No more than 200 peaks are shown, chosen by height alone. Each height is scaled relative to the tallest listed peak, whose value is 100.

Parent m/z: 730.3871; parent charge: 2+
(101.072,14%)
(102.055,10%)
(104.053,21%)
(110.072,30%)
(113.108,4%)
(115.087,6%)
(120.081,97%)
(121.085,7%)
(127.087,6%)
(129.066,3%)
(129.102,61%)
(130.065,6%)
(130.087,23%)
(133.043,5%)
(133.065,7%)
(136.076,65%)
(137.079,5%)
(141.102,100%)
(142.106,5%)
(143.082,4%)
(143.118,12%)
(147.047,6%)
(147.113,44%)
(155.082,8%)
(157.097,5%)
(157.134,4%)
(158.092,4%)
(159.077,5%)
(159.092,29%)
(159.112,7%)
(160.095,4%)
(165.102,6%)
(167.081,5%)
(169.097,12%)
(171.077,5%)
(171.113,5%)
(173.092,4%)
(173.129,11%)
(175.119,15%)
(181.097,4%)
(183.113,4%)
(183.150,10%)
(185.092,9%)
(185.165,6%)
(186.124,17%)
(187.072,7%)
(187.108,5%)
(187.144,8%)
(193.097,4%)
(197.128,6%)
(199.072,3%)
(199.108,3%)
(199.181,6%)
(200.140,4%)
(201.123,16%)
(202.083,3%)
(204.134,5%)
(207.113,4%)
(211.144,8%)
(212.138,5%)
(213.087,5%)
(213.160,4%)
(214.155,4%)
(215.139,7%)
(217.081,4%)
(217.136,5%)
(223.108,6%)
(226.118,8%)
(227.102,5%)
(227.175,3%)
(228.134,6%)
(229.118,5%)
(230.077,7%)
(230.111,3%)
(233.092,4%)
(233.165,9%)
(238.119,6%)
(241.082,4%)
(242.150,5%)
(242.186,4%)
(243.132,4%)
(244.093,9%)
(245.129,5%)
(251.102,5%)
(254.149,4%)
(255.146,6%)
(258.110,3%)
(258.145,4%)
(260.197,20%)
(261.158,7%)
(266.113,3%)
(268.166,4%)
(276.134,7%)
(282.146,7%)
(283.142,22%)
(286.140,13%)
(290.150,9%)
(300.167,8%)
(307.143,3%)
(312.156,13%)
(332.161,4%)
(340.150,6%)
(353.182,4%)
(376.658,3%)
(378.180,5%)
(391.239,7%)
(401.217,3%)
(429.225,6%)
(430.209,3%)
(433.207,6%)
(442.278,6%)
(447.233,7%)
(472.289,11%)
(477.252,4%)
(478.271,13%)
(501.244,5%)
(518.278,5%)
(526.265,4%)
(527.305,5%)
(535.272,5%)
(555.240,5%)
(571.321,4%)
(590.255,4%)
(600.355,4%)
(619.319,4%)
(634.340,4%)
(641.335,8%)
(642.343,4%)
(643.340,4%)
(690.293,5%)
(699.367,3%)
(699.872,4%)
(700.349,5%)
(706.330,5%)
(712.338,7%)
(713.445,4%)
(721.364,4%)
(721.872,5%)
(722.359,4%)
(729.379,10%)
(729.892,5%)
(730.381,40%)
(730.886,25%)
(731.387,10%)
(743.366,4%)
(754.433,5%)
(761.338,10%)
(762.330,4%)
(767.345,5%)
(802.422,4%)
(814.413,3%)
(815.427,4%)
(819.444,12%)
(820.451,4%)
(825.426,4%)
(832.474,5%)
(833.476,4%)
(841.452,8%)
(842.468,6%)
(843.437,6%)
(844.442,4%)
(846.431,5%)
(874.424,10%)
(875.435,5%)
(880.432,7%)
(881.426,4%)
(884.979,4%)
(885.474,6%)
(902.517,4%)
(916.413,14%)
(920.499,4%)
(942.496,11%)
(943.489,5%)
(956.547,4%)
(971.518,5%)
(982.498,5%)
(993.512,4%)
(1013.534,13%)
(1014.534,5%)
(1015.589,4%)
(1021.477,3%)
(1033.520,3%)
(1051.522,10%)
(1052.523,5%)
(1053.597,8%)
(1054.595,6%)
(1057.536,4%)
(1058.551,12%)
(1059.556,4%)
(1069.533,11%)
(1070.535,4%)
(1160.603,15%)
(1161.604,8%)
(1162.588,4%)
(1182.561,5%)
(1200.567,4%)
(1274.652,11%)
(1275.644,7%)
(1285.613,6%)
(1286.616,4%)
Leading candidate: K[Carbamidomethyl]NFATSLYSMIK (0.55); or [Carbamidomethyl]-KNFATSLYSMIK (0.35)
Observed mass: 1458.760 Da
Explained peaks under the best match: 104.053 (imm. M) | 120.081 (imm. F) | 121.085 (imm. F+i) | 129.102 (y1-H2O) | 130.087 (y1-NH3) | 136.076 (imm. Y) | 137.079 (imm. Y+i) | 147.113 (y1) | 242.186 (y2-H2O) | 260.197 (y2) | 283.142 (b2-NH3) | 300.167 (b2) | 391.239 (y3) | 401.217 (b7-H2O²⁺) | 429.225 (b3-H2O) | 430.209 (b3-NH3) | 447.233 (b3) | 478.271 (y4) | 501.244 (b4-NH3) | 518.278 (b4) | 526.265 (b9-H2O²⁺) | 535.272 (b9²⁺) | 619.319 (b5) | 641.335 (y5) | 642.343 (y5+i) | 721.872 (prec-NH3²⁺) | 730.381 (prec²⁺) | 730.886 (prec²⁺+i) | 731.387 (prec²⁺+2i) | 802.422 (b7-NH3) | 819.444 (b7) | 820.451 (b7+i) | 841.452 (y7) | 942.496 (y8) | 982.498 (b8) | 1013.534 (y9) | 1014.534 (y9+i) | 1051.522 (b9-H2O) | 1052.523 (b9-H2O+i) | 1069.533 (b9) | 1070.535 (b9+i) | 1160.603 (y10) | 1161.604 (y10+i) | 1182.561 (b10-H2O) | 1200.567 (b10) | 1274.652 (y11)

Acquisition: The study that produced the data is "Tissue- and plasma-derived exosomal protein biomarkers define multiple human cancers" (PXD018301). Species listed for the study: Homo sapiens and Mus musculus. The sample: strain: 4T1 (breast cancer cell line); material: exosomes from cell culture supernatant; extract: sequential ultracentrifugation, tryptic digest. Protease: trypsin. Fragmentation was done with HCD.